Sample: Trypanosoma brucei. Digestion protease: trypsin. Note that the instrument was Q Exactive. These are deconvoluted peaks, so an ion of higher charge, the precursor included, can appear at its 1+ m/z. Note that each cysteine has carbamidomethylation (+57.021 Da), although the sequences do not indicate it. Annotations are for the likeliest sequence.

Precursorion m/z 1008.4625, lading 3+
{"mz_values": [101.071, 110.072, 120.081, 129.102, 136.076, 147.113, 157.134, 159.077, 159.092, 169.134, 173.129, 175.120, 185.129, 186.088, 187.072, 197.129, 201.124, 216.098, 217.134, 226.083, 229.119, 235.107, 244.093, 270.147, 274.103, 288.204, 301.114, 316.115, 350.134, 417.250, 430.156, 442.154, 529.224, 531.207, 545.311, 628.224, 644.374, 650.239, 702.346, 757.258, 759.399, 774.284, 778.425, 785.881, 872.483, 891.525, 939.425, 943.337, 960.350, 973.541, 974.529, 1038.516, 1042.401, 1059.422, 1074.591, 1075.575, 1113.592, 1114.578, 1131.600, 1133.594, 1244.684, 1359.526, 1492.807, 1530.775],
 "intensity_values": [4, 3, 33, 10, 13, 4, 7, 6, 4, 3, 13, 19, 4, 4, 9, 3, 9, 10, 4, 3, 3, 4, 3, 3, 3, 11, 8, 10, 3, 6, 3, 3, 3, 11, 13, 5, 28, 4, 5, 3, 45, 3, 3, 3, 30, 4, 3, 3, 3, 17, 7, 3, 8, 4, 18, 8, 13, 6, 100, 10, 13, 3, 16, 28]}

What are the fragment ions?
y1 (175.120); y2 (288.204); y3 (417.250); y4 (545.311); y5 (644.374); y6 (759.399); y7 (872.483); y8 (973.541); y9 (1074.591); y10 (1131.600); y11 (1244.684); b2 (187.072); b3 (316.115); b4 (430.156); b5 (531.207); b8 (774.284); b10 (960.350); b11 (1059.422); b14 (1359.526); y10-H2O (1113.592); y10-NH3 (1114.578); b7-NH3 (628.224); b8-NH3 (757.258); b10-NH3 (943.337); b11-NH3 (1042.401); a2 (159.077); int(AL-CO) (157.134); int(AL) (185.129); int(GQ) (186.088); int(EV-CO) (201.124); int(NT) (216.098); int(EN-H2O) (226.083); int(EV) (229.119); int(FS) (235.107); int(EN) (244.093); int(SDA) (274.103); int(GQD) (301.114); int(DFS) (350.134); Q immonium (101.071); F immonium (120.081)

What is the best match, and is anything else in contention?
#1 DAENTGGEGEVGQDFSDALGTTLDVQELR (near certain)

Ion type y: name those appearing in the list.
y1, y2, y3, y4, y5, y6, y7, y8, y9, y10 and y11.

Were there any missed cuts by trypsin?
Missed cleavages: none.